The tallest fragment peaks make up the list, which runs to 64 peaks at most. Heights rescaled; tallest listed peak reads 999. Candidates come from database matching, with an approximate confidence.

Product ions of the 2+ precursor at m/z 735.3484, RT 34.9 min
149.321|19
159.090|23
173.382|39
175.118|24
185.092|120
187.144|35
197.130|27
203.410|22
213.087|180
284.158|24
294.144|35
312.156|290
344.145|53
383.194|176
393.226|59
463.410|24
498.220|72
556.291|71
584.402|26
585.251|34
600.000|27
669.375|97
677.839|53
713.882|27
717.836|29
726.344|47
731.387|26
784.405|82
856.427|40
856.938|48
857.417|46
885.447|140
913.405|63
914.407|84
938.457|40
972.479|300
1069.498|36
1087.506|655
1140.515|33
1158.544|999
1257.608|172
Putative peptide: DPVADSTDLYAFR [high, 99%]
Modifications: none | Molecular formula: C65H96N16O23 | Matched intensity: 86% | Bond coverage: 11 of 12 | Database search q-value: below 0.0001 | Protein match: DUF4331 domain-containing protein (FEAC_10440, A0A0D8FVY5) | Residues: 13-25 | Neutral mass: 1468.682 Da | Order not fixed by the main ion series: A11-F12
Fragment ions:
y1	175.118
a2	185.092
int. PV	197.130
b2	213.087
a3	284.158
b3-H2O	294.144
b3	312.156
b4	383.194
y3	393.226
b5	498.220
y4	556.291
b6	585.251
y5	669.375
y12^2+	677.839
p-H2O^2+	726.344
y6	784.405
y7	885.447
b9	914.407
y8	972.479
y9-H2O	1069.498
y9	1087.506
y10	1158.544
y11	1257.608

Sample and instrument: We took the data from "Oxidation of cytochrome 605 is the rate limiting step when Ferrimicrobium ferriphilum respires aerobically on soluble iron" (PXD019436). This one is from Ferrimicrobium acidiphilum DSM 19497. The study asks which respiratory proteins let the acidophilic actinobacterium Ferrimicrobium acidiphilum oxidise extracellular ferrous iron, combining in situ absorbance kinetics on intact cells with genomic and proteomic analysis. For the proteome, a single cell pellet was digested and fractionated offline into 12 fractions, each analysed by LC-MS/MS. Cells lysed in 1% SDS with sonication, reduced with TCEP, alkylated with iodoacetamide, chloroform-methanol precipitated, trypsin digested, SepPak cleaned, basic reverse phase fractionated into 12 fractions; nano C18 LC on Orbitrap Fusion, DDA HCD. Conditions of this sample: strain: DSM 19497; material: cells. Digestion was done with trypsin. The instrument in this experiment was Orbitrap Fusion; ions were fragmented by HCD.